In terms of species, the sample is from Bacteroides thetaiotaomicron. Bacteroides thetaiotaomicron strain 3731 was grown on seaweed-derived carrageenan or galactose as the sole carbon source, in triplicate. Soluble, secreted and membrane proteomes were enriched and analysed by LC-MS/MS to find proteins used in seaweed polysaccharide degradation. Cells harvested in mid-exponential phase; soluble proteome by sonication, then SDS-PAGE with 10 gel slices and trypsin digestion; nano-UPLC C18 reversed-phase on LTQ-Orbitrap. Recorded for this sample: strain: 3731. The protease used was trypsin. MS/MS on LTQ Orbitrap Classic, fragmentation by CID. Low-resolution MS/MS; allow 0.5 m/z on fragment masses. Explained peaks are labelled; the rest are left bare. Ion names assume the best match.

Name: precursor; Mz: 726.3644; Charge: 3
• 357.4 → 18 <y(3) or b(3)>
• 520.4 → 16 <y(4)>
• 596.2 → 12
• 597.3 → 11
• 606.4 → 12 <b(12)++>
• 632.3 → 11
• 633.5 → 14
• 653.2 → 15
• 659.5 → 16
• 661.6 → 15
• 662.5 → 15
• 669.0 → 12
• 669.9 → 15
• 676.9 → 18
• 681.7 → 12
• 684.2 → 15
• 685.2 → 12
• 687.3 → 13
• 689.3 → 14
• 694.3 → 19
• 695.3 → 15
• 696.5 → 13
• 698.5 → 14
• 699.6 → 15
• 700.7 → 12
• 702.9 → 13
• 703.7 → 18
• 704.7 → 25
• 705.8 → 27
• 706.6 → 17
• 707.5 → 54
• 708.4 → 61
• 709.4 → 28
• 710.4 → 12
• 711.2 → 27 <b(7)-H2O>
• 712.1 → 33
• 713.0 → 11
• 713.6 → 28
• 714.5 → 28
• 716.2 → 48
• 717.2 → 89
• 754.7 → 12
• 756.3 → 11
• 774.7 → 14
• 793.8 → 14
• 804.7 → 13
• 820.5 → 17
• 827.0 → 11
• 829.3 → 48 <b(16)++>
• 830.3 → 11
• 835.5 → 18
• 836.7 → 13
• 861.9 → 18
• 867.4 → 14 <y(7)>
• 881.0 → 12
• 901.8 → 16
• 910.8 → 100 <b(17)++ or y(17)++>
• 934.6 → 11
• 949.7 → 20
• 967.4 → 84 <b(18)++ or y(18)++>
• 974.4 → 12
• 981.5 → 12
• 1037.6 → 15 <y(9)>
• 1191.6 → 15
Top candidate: QDLADGELAQVAVM[Oxidation]EAYLPK (prob. 0.90)
Modifications: oxidation on M14; Theoretical neutral mass: 2176.0722 Da; Precursor mass error: -0.4 ppm; Intensity explained: 24%; Neutral mass: 2176.071 Da; Residues whose order the peaks leave open: Q1-V11, M14-A16, Y17-K20